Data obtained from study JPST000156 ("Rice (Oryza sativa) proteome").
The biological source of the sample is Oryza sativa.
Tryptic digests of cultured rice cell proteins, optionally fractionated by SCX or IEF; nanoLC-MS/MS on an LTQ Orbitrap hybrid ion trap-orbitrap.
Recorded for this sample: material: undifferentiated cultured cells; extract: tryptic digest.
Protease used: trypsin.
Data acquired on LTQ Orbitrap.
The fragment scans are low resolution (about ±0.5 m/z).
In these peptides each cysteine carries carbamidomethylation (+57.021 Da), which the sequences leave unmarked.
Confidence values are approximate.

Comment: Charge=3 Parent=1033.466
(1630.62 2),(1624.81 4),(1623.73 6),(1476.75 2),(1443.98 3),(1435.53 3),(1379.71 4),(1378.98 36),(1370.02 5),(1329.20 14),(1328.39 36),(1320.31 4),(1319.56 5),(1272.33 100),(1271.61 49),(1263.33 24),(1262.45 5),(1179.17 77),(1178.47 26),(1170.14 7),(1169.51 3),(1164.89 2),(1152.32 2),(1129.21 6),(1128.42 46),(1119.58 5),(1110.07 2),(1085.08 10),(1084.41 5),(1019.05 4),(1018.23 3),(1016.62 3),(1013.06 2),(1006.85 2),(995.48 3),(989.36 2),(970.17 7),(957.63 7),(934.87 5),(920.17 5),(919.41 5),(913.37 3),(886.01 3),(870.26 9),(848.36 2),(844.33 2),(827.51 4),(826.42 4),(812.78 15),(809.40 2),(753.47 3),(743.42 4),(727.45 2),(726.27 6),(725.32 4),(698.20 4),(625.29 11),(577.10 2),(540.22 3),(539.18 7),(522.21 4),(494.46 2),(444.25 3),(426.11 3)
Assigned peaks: 625.29 (y6), 753.47 (y7), 1623.73 (y16), 812.78 (y16^2), 870.26 (y17^2), 970.17 (y19^2), 1084.41 (y21^2), 1128.42 (y22^2), 1178.47 (y23^2), 1271.61 (y24^2), 1328.39 (y25^2), 444.25 (b4), 743.42 (b6), 844.33 (b7), 426.11 (b4-H2O), 539.18 (b5-H2O), 725.32 (b6-H2O), 826.42 (b7-H2O), 1378.98 (y26^2 or b26^2), 1624.81 (y16+i)
Proposed peptide: DNLTLWTSDNAEDGGDEIKEAAKPEGEGH
Conf.: 0.99
Other candidates: none close
Mods: none; Chemical formula: C129H196N36O53; Theoretical neutral mass: 3097.3748 Da; Bonds covered: 10 of 28; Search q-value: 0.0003; Protein: 14-3-3-like protein GF14-F (GF14F, Q06967); Neutral mass: 3097.376 Da; Stretches of unproven order: D1-T4, D9-N10, A11-E12, G14-A22, P24-H29